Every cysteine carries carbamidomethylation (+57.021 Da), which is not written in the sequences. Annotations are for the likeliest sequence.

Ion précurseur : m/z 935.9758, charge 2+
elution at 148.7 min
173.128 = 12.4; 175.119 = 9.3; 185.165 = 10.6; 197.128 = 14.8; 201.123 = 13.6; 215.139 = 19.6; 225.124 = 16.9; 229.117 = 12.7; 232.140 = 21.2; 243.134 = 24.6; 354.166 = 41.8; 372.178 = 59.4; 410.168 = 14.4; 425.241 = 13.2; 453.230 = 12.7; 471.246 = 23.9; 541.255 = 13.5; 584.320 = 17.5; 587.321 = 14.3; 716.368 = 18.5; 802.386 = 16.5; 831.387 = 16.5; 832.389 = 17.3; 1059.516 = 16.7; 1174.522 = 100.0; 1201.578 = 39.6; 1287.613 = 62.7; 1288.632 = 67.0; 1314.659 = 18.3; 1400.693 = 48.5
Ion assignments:
ion	m/z
y1	175.119
y2	232.140
y6	587.321
y7	716.368
y8	831.387
y10	1059.516
y11	1174.522
y12	1287.613
y13	1400.693
b2	243.134
b3	372.178
b4	471.246
b5	584.320
b2-H2O	225.124
b3-H2O	354.166
b4-H2O	453.230
a2	215.139
EV-CO internal	201.123
EV internal	229.117
y8 M+1	832.389
Candidate peptides:
  EIEVLIDEVDEQGAVGR [0.99]
Mods: none
Molecular formula: C79H131N21O31
Calculated monoisotopic mass: 1869.9320 Da
Source protein: Ribosomal protein uS12 methylthiotransferase RimO (rimO, Q9I541)
Observed mass: 1869.937 Da

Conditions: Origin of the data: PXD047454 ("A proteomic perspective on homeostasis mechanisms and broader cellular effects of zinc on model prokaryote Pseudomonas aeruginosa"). In terms of species, the sample is from Pseudomonas aeruginosa PAO1. Sample conditions: material: cells; medium: M9 minimal medium; time: 16 h (mid-log phase). Enzyme used for proteolysis: trypsin. The mass spectrometer was Q Exactive.